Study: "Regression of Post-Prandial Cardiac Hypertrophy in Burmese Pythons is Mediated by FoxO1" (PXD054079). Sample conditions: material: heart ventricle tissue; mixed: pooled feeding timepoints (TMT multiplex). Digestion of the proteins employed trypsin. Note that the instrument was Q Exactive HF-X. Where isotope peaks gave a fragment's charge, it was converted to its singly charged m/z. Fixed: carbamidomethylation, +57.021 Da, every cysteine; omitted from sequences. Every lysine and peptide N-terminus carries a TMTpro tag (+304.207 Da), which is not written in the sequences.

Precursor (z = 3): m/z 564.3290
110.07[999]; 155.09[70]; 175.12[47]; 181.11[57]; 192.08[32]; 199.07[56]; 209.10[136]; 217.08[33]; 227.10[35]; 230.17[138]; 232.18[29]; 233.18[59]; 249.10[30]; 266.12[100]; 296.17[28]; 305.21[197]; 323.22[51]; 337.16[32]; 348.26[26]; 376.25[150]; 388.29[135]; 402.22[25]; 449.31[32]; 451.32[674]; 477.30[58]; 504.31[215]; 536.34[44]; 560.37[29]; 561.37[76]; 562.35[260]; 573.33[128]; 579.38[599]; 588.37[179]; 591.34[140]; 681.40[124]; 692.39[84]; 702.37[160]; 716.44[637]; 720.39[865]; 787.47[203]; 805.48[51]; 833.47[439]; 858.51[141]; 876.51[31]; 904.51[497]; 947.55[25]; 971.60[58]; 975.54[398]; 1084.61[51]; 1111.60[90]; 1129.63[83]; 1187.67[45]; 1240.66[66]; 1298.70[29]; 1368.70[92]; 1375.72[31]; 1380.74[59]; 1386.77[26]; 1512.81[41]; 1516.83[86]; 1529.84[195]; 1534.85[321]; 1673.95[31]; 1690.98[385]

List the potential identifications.
AQSELAAHQK
Estimated confidence: 0.99
Other possibilities: -

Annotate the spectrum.
110.07 -> imm. H | 181.11 -> AH-CO internal | 199.07 -> SE-H2O internal | 209.10 -> AH internal | 217.08 -> SE internal | 266.12 -> HQ internal | 305.21 -> intact tag | 337.16 -> AHQ internal | 348.26 -> a1 | 376.25 -> b1 | 451.32 -> y1 | 504.31 -> b2 | 561.37 -> y2-H2O | 562.35 -> y2-NH3 | 573.33 -> b3-H2O | 579.38 -> y2 | 591.34 -> b3 | 692.39 -> a4 | 702.37 -> b4-H2O | 716.44 -> y3 | 720.39 -> b4 | 787.47 -> y4 | 805.48 -> a5 | 833.47 -> b5 | 858.51 -> y5 | 876.51 -> a6 | 904.51 -> b6 | 947.55 -> a7 | 971.60 -> y6 | 975.54 -> b7 | 1187.67 -> y8 | 1240.66 -> b9 | 1298.70 -> y9-NH3 | 1690.98 -> p

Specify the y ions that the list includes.
y1, y2, y3, y4, y5, y6 and y8.

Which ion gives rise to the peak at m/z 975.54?
Ion: b7. m/z: 975.54. Corresponds to the first 7 residues (AQSELAA), charge 1+.

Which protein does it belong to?
Proteasome subunit alpha type (PSMA1, A0A9F2QYQ4), residues 52 to 61.